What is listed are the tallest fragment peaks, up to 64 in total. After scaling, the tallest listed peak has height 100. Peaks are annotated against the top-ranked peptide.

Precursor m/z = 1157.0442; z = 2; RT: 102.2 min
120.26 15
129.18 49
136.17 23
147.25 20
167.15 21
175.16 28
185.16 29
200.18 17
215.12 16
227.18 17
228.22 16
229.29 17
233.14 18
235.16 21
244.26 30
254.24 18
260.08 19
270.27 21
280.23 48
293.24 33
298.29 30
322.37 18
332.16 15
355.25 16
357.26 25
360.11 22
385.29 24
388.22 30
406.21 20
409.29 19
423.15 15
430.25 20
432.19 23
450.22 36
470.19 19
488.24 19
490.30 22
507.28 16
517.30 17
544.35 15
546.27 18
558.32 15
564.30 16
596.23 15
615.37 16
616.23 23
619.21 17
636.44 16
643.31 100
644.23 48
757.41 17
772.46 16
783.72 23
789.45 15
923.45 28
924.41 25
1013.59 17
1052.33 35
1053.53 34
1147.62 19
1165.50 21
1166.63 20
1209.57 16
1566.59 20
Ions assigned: 175.16 y1 | 322.37 y2 | 923.45 y8 | 1052.33 y9 | 1165.50 y10 | 260.08 b2 | 619.21 b5 | 357.26 b3-18 | 490.30 b4 or y4-18 | 120.26 F immonium | 1166.63 y10 M+1
Potential peptides:
- MKDDEWNDIIETNLSSVFR isolated at M+1 (65%)
- MKDDEWDDIIETNLSSVFR (10%)
- none of these (25%)
Neutral mass: 2312.074 Da (M+1 peak)

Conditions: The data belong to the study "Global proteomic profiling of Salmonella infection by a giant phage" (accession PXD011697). Recorded for this sample: organism: Salmonella enterica serovar Typhimurium; material: cells; medium: M9CA medium with glucose. Digestion enzyme: trypsin. Acquired on Orbitrap Fusion Lumos. The fragment scans are low resolution (about ±0.5 m/z).